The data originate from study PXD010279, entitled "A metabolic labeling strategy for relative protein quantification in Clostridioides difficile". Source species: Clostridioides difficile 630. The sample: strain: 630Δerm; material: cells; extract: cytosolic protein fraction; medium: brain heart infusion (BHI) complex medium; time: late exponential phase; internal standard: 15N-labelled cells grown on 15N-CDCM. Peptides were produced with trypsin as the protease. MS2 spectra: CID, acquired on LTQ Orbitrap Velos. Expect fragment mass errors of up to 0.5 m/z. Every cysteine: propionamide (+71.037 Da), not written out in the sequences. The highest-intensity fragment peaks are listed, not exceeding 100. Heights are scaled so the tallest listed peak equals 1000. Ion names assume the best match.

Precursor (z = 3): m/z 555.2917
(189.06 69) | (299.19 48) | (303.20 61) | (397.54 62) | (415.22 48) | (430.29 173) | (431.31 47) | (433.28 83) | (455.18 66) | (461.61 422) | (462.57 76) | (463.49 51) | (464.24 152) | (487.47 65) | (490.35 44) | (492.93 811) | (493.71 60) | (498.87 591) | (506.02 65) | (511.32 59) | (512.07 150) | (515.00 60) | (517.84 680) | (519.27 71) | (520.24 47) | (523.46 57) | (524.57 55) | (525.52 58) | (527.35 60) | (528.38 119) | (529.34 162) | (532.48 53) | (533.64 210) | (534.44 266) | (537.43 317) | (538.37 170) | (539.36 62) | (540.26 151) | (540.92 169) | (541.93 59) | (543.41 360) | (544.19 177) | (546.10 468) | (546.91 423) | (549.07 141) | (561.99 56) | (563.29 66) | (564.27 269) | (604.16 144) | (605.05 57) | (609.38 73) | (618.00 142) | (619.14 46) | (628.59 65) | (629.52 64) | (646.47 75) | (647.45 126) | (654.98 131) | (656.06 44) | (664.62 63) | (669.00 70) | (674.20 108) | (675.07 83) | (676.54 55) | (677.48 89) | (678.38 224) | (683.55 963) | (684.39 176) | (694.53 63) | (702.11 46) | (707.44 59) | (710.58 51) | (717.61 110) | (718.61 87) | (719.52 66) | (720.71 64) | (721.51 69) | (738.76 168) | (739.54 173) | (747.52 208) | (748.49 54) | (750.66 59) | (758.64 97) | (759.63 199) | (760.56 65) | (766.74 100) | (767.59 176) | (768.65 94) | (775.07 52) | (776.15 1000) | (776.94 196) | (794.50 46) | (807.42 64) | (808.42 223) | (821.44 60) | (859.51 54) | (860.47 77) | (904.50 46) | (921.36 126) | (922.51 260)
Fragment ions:
m/z 430.29: y4
m/z 543.41: y5
m/z 794.50: y8
m/z 540.26: y11²⁺
m/z 654.98: y13²⁺
m/z 683.55: y14²⁺
m/z 747.52: y15²⁺
m/z 498.87: y15³⁺
m/z 776.15: y16²⁺
m/z 517.84: y16³⁺
m/z 299.19: b3
m/z 739.54: b8
m/z 464.24: b10²⁺
m/z 492.93: b11²⁺
m/z 618.00: b13²⁺
m/z 759.63: b16²⁺
m/z 431.31: y4 M+1
Match: IGQGTKPGMGGHLPGEK
Conf.: high, 99%
Formula: C71H118N22O22S; Theoretical neutral mass: 1662.8512 Da; Intensity explained: 39%; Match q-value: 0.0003; Protein's organism: Clostridioides difficile; Measured neutral mass: 1662.853 Da